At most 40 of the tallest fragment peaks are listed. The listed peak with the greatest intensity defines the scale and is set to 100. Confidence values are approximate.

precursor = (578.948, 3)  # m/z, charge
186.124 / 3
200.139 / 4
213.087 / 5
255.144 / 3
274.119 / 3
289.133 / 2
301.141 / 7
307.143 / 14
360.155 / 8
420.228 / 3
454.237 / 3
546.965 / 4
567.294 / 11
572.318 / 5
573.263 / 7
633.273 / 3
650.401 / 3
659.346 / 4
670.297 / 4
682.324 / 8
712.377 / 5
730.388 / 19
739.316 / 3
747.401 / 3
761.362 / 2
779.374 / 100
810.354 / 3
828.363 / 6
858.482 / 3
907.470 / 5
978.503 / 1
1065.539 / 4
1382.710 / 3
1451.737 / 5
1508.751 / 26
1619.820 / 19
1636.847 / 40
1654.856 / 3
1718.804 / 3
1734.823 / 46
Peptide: KGS[Phospho]FGLSAKPDFLC[Carbamidomethyl]K
Probability correct: 99%
Modifications: phosphorylation on S3 and carbamidomethylation on C14 | Molecular formula: C75H120N19O24PS | Intensity explained: 77% | Observed mass: 1733.822 Da
Peak identities:
186.124 / 3 b2
200.139 / 4 int. AK
213.087 / 5 int. PD
255.144 / 3 b3-98
274.119 / 3 int. LC[Carbamidomethyl]
289.133 / 2 y2-18
301.141 / 7 unassigned
307.143 / 14 y2
360.155 / 8 int. PDF
420.228 / 3 y3
454.237 / 3 y7^2
546.965 / 4 unassigned
567.294 / 11 y4
572.318 / 5 b6-98
573.263 / 7 unassigned
633.273 / 3 int. PDFLC[Carbamidomethyl]
650.401 / 3 unassigned
659.346 / 4 b7-98
670.297 / 4 b6
682.324 / 8 y5
712.377 / 5 unassigned
730.388 / 19 b8-98
739.316 / 3 b7-18
747.401 / 3 unassigned
761.362 / 2 y6-18
779.374 / 100 y6
810.354 / 3 b8-18
828.363 / 6 b8
858.482 / 3 b9-98
907.470 / 5 y7
978.503 / 1 y8
1065.539 / 4 y9
1382.710 / 3 y12
1451.737 / 5 y13-98
1508.751 / 26 y14-98
1619.820 / 19 unassigned
1636.847 / 40 unassigned
1654.856 / 3 unassigned
1718.804 / 3 unassigned
1734.823 / 46 p

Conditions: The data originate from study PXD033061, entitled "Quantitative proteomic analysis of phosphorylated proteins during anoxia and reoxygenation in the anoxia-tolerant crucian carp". Biological source: Carassius carassius. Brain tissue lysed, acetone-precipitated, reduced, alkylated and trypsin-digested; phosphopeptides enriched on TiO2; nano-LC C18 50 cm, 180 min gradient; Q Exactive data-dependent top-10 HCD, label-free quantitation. The sample: material: brain; extract: phosphopeptides (TiO2 enrichment). The digestion used trypsin. MS instrument: Q Exactive.